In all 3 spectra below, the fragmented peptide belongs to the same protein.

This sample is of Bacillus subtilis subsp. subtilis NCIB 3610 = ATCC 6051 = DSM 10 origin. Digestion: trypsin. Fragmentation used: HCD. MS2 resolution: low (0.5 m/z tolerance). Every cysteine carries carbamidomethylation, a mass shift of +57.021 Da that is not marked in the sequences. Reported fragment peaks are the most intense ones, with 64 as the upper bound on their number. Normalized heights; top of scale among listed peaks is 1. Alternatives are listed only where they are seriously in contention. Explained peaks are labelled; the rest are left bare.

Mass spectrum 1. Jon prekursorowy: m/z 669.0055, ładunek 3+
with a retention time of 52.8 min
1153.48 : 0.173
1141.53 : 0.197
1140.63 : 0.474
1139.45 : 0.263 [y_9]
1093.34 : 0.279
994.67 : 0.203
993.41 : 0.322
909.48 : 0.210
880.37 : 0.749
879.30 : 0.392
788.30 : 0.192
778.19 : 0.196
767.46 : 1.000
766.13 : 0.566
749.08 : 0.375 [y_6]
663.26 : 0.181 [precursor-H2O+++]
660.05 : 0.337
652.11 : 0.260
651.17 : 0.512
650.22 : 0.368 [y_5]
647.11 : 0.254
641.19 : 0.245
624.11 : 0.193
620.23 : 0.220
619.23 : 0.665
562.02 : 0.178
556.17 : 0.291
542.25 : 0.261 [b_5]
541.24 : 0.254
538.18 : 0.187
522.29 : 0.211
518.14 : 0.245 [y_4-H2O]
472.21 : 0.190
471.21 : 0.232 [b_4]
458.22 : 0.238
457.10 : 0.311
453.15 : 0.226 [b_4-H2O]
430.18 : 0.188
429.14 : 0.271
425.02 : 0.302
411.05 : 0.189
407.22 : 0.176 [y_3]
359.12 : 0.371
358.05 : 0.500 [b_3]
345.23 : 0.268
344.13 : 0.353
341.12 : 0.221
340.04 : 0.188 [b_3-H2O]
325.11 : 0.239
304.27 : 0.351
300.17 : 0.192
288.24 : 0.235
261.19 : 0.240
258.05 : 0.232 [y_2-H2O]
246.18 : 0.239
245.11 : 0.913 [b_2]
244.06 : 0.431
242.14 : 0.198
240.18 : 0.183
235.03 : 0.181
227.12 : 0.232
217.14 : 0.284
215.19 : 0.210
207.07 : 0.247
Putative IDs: {"EDLIAPVQYNLVNEMEK": "99%"}

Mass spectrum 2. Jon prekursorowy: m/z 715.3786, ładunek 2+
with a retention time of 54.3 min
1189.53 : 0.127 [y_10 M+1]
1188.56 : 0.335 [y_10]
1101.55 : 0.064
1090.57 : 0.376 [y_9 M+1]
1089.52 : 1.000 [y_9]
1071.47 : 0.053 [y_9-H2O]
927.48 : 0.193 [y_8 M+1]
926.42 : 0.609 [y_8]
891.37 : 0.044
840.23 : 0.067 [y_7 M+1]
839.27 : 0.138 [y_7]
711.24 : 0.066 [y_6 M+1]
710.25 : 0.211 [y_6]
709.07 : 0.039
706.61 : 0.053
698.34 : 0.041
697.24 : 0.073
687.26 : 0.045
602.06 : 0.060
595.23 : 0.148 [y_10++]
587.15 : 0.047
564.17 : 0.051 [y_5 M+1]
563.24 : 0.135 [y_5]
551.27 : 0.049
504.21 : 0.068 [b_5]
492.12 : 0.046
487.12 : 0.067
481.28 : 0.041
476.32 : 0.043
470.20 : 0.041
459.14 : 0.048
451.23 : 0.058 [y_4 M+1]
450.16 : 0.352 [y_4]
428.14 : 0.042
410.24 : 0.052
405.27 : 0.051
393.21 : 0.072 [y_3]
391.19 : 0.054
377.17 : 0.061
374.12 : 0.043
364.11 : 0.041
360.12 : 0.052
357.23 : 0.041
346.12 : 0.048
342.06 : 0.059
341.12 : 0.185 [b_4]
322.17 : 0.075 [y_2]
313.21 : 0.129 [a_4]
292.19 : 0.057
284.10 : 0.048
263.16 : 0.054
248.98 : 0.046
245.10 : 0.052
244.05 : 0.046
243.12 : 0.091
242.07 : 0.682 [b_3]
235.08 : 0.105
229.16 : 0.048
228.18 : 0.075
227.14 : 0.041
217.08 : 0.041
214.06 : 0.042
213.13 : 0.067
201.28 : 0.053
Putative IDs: {"GAIVYSEFIGAFR": "99%"}

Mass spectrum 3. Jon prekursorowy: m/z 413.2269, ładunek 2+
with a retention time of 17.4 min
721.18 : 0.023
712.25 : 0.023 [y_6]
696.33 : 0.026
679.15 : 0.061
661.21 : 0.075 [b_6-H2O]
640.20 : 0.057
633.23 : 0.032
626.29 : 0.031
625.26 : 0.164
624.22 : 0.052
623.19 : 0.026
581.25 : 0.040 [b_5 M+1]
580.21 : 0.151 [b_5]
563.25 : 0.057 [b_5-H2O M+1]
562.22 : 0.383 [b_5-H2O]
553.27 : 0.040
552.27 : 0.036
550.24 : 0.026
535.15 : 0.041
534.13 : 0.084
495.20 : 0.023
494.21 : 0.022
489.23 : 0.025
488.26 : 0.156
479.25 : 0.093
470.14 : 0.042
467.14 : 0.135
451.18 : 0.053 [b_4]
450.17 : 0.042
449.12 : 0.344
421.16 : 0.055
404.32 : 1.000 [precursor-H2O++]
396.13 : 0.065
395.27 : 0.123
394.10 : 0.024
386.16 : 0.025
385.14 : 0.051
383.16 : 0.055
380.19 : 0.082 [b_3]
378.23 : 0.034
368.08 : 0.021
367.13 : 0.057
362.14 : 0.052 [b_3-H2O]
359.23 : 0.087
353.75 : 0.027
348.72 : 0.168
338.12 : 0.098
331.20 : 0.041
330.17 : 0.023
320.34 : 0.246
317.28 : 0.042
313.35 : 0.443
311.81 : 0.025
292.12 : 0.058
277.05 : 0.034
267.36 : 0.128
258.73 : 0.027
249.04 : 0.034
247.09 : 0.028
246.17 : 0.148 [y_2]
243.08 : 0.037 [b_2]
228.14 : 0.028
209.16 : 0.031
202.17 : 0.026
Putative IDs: {"IEHAEVK": "90%", "EAHELVK": "5%"}
The evidence is split between these peptides.

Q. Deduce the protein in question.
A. Uncharacterized acyl--CoA ligase YtcI (ytcI, C0SPB0).

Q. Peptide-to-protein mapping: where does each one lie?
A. EDLIAPVQYNLVNEMEK (5-21), IEHAEVK (110-116), GAIVYSEFIGAFR (117-129).

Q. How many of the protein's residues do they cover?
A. A total of 37 of 529 residues (7%).